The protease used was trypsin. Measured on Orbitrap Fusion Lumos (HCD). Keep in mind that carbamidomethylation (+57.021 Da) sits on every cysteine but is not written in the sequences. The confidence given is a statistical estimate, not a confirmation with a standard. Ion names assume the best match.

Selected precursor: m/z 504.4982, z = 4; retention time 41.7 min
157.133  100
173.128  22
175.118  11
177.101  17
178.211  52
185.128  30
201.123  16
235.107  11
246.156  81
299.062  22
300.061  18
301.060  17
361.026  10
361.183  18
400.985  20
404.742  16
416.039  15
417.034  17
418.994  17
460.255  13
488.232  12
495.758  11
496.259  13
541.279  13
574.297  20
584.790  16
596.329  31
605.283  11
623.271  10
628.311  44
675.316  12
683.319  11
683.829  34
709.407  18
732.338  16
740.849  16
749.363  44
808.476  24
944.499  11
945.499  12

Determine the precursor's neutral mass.
2013.964 Da, obtained as 4 × (m/z − 1.00728).

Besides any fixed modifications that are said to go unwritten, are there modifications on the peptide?
Yes, it bears a diglycine remnant of ubiquitin on K12.

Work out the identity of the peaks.
157.133 a2 | 175.118 y1 | 185.128 b2 | 246.156 y2 | 361.183 y3 | 460.255 y4 | 541.279 y8 2+ | 574.297 y5 | 584.790 y9 2+ | 628.311 y10 2+ | 683.829 y11-NH3 2+ | 740.849 y12-NH3 2+ | 749.363 y12 2+ | 944.499 y7 | 945.499 y7 isotope

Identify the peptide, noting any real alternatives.
AIEGFNQSSHQK(+114.04)NVDAR (99%)

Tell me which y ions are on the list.
y1, y2, y3, y4, y5, y7, y8, y9, y10 and y12.

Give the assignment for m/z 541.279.
The identity of the m/z 541.279 peak is y8 2+: the last 8 residues (HQKNVDAR), charge 2+.

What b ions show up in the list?
b2.